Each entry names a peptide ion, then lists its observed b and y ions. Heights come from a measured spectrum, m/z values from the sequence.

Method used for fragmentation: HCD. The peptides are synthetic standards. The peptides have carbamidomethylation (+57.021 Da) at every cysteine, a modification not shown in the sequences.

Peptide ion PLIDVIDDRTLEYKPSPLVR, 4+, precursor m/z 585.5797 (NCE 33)
175.119	10	y1
211.144	42	b2
242.666	6	y4²⁺
324.228	6	b3
334.708	27	y6²⁺
398.756	5	y7²⁺
439.255	11	b4
480.287	6	y8²⁺
484.324	27	y4
525.295	15	y13³⁺
538.324	5	b5
571.356	13	y5
601.332	4	y15³⁺
626.351	3	b11²⁺
634.355	12	y16³⁺
668.409	100	y6
672.697	19	y17³⁺
690.872	11	b12²⁺
710.392	34	y18³⁺
729.925	3	y12²⁺
748.086	11	y19³⁺
766.435	3	b7
787.438	5	y13²⁺
796.504	5	y7
836.451	3	b14²⁺
844.952	7	y14²⁺
901.494	14	y15²⁺
951.028	6	y16²⁺
959.567	3	y8
1008.542	19	y17²⁺
1380.737	4	b12

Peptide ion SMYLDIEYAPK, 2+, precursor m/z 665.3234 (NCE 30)
147.113	4	y1
219.080	57	b2
244.166	45	y2
315.203	18	y3
382.143	41	b3
474.755	1	y8²⁺
478.266	18	y4
495.227	3	b4
556.287	4	y9²⁺
607.309	20	y5
610.254	5	b5
720.393	26	y6
835.420	100	y7
948.504	74	y8
1111.567	79	y9

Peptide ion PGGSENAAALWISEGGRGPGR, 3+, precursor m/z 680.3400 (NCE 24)
155.081	22	b2
175.119	10	y1
212.103	17	b3
299.135	11	b4
328.683	8	y7²⁺
428.178	23	b5
493.262	7	y10²⁺
542.221	7	b6
586.302	27	y11²⁺
642.844	18	y12²⁺
678.363	42	y13²⁺
713.881	76	y14²⁺
749.400	33	y15²⁺
806.421	62	y16²⁺
868.416	8	b10
870.942	29	y17²⁺
914.458	22	y18²⁺
942.969	54	y19²⁺
971.480	100	y20²⁺

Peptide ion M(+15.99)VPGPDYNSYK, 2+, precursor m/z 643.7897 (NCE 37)
147.113	10	y1
247.111	21	b2
310.176	8	y2
344.164	3	b3
397.208	12	y3
401.185	1	b4
443.701	23	y7²⁺
472.211	3	y8²⁺
511.251	21	y4
520.738	25	y9²⁺
674.314	37	y5
789.341	13	y6
886.394	37	y7
943.416	60	y8
1040.468	100	y9
1139.537	1	y10

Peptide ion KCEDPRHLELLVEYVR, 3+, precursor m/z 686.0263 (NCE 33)
175.119	34	y1
289.133	3	b2
437.251	5	y3
518.753	2	b8²⁺
533.202	20	b4
566.293	4	y4
583.275	4	b9²⁺
639.817	3	b10²⁺
665.362	8	y5
696.359	4	b11²⁺
762.438	100	y12²⁺
778.446	4	y6
891.530	3	y7
964.488	12	y15²⁺
1020.572	3	y8
1133.656	2	y9
1270.715	3	y10

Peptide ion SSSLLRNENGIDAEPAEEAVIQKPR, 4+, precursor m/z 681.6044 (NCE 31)
175.071	10	b2
175.119	2	y1
262.103	3	b3
272.172	10	y2
321.208	2	y5²⁺
370.742	1	y6²⁺
375.187	2	b4
400.267	7	y3
406.261	2	y7²⁺
413.235	13	y11³⁺
470.782	3	y8²⁺
488.271	1	b5
501.254	1	b9²⁺
528.325	12	y4
529.765	6	b10²⁺
535.304	7	y9²⁺
570.822	5	y10²⁺
619.349	100	y11²⁺
641.409	19	y5
643.820	3	b12²⁺
644.373	3	b6
679.339	1	b13²⁺
683.870	7	y12²⁺
719.388	9	y13²⁺
740.478	10	y6
746.049	3	y20³⁺
758.416	1	b7
776.902	34	y14²⁺
783.743	5	y21³⁺
811.515	10	y7
821.438	2	y22³⁺
833.444	2	y15²⁺
850.449	7	y23³⁺
861.955	3	y16²⁺
887.458	4	b8
940.557	8	y8
983.497	1	y18²⁺
1001.501	4	b9
1040.519	2	y19²⁺
1058.522	17	b10
1069.600	5	y9
1140.637	2	y10
1171.607	2	b11
1237.690	13	y11
1286.634	2	b12
1486.713	1	b14

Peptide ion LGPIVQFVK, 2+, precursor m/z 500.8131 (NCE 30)
147.113	8	y1
171.113	8	b2
246.181	3	y2
268.166	7	b3
367.234	2	y6²⁺
381.250	1	b4
393.250	4	y3
415.760	100	y7²⁺
444.271	10	y8²⁺
521.308	9	y4
620.377	38	y5
733.461	18	y6
830.513	13	y7
887.535	23	y8